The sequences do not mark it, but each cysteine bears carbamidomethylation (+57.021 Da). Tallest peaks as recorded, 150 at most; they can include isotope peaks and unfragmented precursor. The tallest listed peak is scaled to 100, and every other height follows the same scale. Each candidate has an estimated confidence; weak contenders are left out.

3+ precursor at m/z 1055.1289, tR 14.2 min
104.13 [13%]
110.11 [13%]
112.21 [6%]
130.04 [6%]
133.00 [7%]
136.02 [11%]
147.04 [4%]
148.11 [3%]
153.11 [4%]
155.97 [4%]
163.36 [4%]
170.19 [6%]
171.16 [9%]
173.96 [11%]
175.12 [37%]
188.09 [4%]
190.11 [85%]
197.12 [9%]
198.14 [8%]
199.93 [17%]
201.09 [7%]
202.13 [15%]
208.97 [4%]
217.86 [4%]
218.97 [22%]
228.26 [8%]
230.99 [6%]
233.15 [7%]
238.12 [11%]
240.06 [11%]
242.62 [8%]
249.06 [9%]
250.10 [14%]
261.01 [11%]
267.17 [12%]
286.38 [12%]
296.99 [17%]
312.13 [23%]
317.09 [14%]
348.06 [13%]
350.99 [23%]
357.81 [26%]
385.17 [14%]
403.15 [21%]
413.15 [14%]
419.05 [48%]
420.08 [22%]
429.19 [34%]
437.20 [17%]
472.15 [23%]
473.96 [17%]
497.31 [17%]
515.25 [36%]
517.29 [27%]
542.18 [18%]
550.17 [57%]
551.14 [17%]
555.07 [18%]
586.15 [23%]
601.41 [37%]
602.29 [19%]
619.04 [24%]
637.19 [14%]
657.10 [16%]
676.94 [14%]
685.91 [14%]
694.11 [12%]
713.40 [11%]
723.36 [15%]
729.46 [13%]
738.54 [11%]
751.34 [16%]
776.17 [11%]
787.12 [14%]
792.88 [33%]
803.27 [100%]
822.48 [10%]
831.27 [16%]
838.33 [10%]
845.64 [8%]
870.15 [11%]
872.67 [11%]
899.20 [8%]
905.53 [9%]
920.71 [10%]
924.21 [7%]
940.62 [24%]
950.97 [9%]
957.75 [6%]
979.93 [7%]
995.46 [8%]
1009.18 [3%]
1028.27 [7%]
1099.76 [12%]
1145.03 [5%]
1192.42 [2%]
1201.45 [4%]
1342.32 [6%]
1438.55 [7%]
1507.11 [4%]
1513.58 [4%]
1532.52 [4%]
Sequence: [+42.0106]-M[+15.9949]DNMSITNTPTSNDACLSIVHSLMCHR
Certainty: more likely than not
Other possibilities: [+42.0106]-MDNM[+15.9949]SITNTPTSNDACLSIVHSLMCHR [less likely]
Same sequence; the site is what is uncertain.
Measured neutral mass: 3162.365 Da
Peak labels (best match):
  175.12 y_1
  312.13 y_2
  472.15 y_3
  803.27 y_6
  676.94 y_11++
  792.88 y_13++
  190.11 b_1
  419.05 b_3
  550.17 b_4
  637.19 b_5
  586.15 y_4-NH3
  104.13 imm. M
  110.11 imm. H
  551.14 b_4 isotope

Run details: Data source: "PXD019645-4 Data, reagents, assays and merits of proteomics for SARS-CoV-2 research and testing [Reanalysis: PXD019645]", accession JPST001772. The peptides result from digestion with trypsin. Spectra from Orbitrap Fusion Lumos. Fragments were measured at unit resolution, so match them within 0.5 m/z.